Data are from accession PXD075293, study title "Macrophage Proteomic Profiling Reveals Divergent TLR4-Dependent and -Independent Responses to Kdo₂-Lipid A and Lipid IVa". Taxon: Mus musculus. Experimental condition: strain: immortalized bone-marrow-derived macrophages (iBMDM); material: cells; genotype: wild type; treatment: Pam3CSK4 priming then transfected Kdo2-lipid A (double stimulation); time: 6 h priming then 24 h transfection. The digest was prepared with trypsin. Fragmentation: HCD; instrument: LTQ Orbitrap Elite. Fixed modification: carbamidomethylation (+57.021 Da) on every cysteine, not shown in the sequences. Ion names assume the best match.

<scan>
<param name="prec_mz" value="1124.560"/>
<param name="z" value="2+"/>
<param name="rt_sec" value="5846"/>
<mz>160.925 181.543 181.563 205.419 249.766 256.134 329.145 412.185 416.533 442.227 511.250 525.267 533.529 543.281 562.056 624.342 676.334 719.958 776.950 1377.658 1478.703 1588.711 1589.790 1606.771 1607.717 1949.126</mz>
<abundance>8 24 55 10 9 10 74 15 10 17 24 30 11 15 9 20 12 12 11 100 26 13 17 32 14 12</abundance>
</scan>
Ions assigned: y6 = 676.334, y13 = 1377.658, y14 +T = 1478.703, y15 +Q = 1606.771, b3 +NDV = 329.145, b4 +I = 442.227, b5 +T = 543.281, b5-H2O = 525.267, b6-H2O = 624.342
First choice: NDVITVQTPAFAESVTEGDVR, 90%
Molecular formula: C96H154N26O36; Calculated monoisotopic mass: 2247.1019 Da; Matched intensity: 55%; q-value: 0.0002; Organism: Mus musculus; Precursor neutral mass: 2247.105 Da